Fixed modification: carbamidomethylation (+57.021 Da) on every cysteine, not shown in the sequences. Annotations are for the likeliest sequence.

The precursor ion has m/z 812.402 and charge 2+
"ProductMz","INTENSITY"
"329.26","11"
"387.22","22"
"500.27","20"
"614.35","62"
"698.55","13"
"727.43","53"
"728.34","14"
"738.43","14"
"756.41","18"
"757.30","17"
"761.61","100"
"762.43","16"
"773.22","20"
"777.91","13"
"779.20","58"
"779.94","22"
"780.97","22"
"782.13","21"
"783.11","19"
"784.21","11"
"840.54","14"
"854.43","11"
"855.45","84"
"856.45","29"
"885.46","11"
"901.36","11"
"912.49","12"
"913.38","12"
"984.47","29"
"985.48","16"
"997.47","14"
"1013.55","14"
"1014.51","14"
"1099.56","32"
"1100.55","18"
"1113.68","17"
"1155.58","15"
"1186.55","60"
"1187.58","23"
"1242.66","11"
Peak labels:
mz,ion
329.26,b3 +VDN
773.22,b7
901.36,b9 +GA
756.41,b7-NH3
997.47,b10-NH3
Best hit: VDNLSDEGALNISDR[Label:13C(6)]
Match confidence: about even, 45%
Lower-ranked matches: SQDRYEFSSHIVR, less likely, 5%; other, about even, 50%

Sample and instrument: Sample species: Homo sapiens. Sample conditions: strain: RPE-1; material: cell lysate; extract: GFP nanotrap immunoprecipitation; silac channels: GFP (light), GFP-SNX3 (medium), GFP-SNX12 (heavy). Digestion enzyme: trypsin. The instrument in this experiment was LTQ Orbitrap Velos; ions were fragmented by CID. The fragment scans are low resolution (about ±0.5 m/z).